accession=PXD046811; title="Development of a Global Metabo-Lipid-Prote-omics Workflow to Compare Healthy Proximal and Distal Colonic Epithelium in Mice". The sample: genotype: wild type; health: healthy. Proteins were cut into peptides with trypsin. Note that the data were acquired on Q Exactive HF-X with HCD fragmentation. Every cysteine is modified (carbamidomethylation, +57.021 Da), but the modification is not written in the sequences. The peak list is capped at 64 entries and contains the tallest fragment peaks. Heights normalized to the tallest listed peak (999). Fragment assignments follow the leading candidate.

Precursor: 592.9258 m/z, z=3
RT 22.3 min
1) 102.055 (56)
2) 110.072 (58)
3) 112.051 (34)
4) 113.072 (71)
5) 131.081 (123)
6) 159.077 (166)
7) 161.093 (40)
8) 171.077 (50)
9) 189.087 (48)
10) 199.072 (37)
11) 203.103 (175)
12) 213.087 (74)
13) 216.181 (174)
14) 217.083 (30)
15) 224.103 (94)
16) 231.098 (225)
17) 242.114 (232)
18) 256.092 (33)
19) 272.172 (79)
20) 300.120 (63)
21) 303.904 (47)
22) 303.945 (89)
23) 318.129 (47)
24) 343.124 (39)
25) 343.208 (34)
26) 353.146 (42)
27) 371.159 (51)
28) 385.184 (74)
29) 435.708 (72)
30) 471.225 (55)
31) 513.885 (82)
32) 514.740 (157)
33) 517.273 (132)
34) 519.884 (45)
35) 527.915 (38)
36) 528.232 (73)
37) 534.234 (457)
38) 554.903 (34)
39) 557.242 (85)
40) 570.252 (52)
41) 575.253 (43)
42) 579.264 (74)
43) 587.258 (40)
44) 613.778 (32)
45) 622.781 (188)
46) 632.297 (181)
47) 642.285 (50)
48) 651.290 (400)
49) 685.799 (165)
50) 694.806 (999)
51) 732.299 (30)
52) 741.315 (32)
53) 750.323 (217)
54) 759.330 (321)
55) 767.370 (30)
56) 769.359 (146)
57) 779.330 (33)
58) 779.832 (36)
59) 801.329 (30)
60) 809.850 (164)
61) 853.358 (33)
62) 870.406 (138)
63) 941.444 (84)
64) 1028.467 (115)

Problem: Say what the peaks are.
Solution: y14++ 694.806; y13++ 651.290; y15++ 759.330; b3-H2O 242.114; internal-TE 231.098; y15-H2O++ 750.323; y12++ 622.781; y6 632.297; internal-TE-CO 203.103; b2 159.077; y14-H2O++ 685.799; y16++ 809.850; y10++ 514.740; y7 769.359; y8 870.406; y5 517.273; a2 131.081; y10 1028.467; y9 941.444; y2 272.172; y7++ 385.184; y11++ 579.264; internal-TE-H2O 213.087; y8++ 435.708; internal-STE-H2O 300.120; immonium H 110.072; immonium E 102.055; y9++ 471.225; y11-H2O++ 570.252; b4-H2O 371.159; y13-H2O++ 642.285; internal-ST-H2O 171.077; internal-ST 189.087; internal-STE 318.129; internal-ST-CO 161.093; internal-ES-H2O 199.072; y3 343.208; y12-H2O++ 613.778; internal-ES 217.083

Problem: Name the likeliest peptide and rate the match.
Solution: ASTESGSESATHDSSAPR, almost certain, 99%